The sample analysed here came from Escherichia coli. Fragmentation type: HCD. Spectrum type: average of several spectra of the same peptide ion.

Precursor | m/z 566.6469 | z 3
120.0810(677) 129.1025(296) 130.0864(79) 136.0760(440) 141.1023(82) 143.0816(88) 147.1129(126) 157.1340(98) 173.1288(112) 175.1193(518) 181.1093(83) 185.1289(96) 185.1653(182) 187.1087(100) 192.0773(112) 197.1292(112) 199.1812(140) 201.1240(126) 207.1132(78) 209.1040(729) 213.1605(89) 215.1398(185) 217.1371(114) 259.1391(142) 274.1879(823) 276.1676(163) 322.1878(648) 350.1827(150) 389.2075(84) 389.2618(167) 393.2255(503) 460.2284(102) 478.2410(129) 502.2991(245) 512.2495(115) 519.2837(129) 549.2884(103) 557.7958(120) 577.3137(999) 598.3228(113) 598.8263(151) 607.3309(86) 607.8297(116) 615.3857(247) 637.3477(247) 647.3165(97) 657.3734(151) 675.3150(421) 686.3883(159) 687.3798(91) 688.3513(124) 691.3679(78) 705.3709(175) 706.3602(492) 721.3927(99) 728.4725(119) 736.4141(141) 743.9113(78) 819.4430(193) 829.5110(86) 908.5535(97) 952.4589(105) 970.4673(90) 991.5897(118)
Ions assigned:
175.1193  y1 +R
274.1879  y2 +V
389.2075  y3 +D
502.2991  y4 +L
615.3857  y5 +L
728.4725  y6 +L
829.5110  y7 +T
512.2495  b4
675.3150  b5 +Y
970.4673  b8 +PPT
598.8263  b10^2 +LL
908.5535  y8-H2O
952.4589  b8-H2O
647.3165  a5
136.0760  imm. Y
Proposed peptide: KGYYYPPTLLLDVR
Estimated confidence: 99%
Molecular formula: C82H124N18O21 | Theoretical neutral mass: 1696.9188 Da | Backbone bonds with an ion: 9 of 13 | Protein match: Lactaldehyde dehydrogenase (aldA, P25553) | Residues: 361-374 | Organism: Escherichia coli | Order not shown by the fragments: K1-Y4